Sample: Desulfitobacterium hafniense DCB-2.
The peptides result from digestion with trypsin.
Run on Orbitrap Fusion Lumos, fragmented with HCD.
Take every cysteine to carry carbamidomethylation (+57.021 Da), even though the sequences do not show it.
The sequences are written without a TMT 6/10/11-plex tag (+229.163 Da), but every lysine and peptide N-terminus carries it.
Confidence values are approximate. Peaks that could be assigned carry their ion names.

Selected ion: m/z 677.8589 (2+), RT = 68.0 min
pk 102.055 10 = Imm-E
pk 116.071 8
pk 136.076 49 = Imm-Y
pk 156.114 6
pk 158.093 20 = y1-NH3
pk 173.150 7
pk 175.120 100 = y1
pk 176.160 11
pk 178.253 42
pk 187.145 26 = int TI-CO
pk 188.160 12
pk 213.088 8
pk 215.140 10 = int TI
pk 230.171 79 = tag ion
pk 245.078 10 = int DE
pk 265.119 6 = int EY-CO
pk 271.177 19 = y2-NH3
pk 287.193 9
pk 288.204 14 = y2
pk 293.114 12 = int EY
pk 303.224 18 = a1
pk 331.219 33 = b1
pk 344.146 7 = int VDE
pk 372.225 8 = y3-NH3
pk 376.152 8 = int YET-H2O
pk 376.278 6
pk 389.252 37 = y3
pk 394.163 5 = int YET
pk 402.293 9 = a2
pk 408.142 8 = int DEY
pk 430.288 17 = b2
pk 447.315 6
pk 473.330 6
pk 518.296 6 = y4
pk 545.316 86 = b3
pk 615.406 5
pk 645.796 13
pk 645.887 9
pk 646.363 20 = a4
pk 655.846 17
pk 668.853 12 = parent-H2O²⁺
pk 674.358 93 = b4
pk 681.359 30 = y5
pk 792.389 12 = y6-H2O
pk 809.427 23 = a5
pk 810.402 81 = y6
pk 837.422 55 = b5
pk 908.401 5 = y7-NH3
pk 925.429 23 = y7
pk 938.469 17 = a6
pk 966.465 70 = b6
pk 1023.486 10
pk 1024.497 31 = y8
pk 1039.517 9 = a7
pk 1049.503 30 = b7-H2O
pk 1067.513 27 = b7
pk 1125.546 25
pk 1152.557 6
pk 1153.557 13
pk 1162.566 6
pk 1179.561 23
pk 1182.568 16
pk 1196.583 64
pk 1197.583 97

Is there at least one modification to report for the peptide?
No, none.

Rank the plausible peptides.
1. TVDEYETIR (99%)